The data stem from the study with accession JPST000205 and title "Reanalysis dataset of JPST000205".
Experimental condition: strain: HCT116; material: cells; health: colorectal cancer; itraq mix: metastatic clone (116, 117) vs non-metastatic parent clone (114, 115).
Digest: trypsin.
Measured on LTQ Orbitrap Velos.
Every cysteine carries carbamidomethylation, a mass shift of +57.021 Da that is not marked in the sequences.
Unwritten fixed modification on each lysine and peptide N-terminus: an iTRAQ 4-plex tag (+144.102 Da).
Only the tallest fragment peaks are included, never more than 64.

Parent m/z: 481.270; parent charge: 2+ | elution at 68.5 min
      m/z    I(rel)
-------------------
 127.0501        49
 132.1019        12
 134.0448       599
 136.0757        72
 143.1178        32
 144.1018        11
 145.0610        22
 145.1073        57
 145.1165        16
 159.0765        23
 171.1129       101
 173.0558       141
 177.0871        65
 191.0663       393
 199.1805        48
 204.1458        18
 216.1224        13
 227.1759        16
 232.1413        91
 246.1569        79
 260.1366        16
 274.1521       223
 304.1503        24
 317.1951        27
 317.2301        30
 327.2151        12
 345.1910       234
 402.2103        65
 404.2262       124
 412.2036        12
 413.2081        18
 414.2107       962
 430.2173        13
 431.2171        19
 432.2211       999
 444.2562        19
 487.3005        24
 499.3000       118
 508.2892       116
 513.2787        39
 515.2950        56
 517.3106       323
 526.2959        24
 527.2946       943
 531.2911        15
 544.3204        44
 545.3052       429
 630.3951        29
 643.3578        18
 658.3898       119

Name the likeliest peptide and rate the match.
EASILLGD
Est. probability: 0.99

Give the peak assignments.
{"y1": 134.0448, "internal LG-CO": 143.1178, "internal AS": 159.0765, "internal LG": 171.1129, "y2-H2O": 173.0558, "y2": 191.0663, "internal IL-CO": 199.1805, "internal IL": 227.1759, "a1": 246.1569, "b1": 274.1521, "y3": 304.1503, "a2": 317.1951, "b2": 345.1910, "a3": 404.2262, "b3-H2O": 414.2107, "b3": 432.2211, "a4": 517.3106, "b4-H2O": 527.2946, "b4": 545.3052, "a5": 630.3951, "b5": 658.3898}

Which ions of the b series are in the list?
b1, b2, b3, b4 and b5.

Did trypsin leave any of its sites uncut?
None present.

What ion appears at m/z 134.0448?
Peak m/z 134.0448 -> y1: the last residue (D), charge 1+.

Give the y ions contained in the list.
y1, y2 and y3.